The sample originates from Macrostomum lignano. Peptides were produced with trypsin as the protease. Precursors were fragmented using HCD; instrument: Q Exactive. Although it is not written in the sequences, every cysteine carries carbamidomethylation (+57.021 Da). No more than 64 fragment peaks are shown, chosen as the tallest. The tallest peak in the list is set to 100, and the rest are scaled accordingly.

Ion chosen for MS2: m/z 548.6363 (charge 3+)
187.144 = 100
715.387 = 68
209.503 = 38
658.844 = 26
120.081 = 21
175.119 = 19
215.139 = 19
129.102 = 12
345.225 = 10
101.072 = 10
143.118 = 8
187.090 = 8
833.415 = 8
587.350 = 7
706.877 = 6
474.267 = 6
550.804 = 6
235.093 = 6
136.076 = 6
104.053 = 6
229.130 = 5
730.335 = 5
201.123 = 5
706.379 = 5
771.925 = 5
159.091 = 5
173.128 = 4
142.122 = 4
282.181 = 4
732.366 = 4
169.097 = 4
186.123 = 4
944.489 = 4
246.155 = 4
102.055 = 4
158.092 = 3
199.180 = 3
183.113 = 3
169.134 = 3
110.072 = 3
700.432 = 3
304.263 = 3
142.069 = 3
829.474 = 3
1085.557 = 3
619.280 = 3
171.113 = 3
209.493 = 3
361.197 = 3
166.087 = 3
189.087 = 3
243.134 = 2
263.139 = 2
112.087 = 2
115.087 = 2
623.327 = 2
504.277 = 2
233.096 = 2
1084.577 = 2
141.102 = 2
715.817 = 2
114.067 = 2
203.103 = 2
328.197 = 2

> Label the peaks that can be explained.
m/z 187.144: a2
m/z 715.387: y12++
m/z 658.844: y11++
m/z 175.119: y1
m/z 215.139: b2
m/z 345.225: y3
m/z 143.118: int. VA-CO
m/z 587.350: y5
m/z 706.877: y12-NH3++
m/z 474.267: y4
m/z 550.804: y9++
m/z 229.130: y2-NH3
m/z 201.123: int. LS
m/z 706.379: y12-H2O++
m/z 771.925: y13++
m/z 173.128: int. LS-CO
m/z 246.155: y2
m/z 102.055: imm(E)
m/z 158.092: y1-NH3
m/z 183.113: int. LS-H2O
m/z 700.432: y6
m/z 829.474: y7
m/z 171.113: int. VA
m/z 243.134: int. EL
m/z 112.087: imm(R-NH3)
m/z 328.197: y3-NH3

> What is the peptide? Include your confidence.
TLLSERDELLEVAR - almost certain

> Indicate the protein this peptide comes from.
Paramyosin (A0A1I8I3Y4), residues 2329 to 2342 (not unique: other genes encoding it, 4).

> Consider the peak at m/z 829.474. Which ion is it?
Identity of m/z 829.474: y7 - the last 7 residues (ELLEVAR), charge 1+.

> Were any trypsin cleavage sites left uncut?
Cleavage was missed after R6, for a total of 1.